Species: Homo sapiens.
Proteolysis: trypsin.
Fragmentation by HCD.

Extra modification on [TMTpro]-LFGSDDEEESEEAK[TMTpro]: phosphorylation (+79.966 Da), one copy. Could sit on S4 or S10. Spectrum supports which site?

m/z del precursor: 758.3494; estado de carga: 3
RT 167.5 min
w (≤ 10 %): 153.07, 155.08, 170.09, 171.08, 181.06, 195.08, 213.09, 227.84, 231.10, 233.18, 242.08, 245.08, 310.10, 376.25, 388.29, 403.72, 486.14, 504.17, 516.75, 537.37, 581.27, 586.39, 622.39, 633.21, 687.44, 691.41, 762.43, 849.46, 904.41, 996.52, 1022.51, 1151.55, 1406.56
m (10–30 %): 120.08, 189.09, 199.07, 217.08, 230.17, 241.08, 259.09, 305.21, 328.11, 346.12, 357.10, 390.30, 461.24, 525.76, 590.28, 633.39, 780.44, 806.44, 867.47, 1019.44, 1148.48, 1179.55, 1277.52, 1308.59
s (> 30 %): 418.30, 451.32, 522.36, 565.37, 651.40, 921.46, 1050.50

Result: site S4, [TMTpro]-LFGS[Phospho]DDEEESEEAK[TMTpro]. The signal assigned to y5 at 867.47, b6 at 1019.44 and b7 at 1148.48 is compatible with S4 and not with S10.

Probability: 99%
Peak annotations:
m/z 451.32: y1
m/z 522.36: y2
m/z 651.40: y3
m/z 780.44: y4
m/z 867.47: y5
m/z 996.52: y6
m/z 418.30: b1
m/z 565.37: b2
m/z 622.39: b3
m/z 904.41: b5
m/z 1019.44: b6
m/z 1148.48: b7
m/z 1277.52: b8
m/z 1406.56: b9
m/z 633.39: y3-H2O
m/z 762.43: y4-H2O
m/z 849.46: y5-H2O
m/z 691.41: b4-H3PO4
m/z 806.44: b5-H3PO4
m/z 921.46: b6-H3PO4
m/z 1050.50: b7-H3PO4
m/z 1179.55: b8-H3PO4
m/z 1308.59: b9-H3PO4
m/z 390.30: a1
m/z 537.37: a2
m/z 189.09: ES-CO internal
m/z 199.07: ES-H2O internal
m/z 217.08: ES internal
m/z 231.10: EE-CO internal
m/z 241.08: EE-H2O internal
m/z 245.08: DE internal
m/z 259.09: EE internal
m/z 328.11: EES-H2O internal
m/z 346.12: EES internal
m/z 120.08: imm F
m/z 305.21: tag ion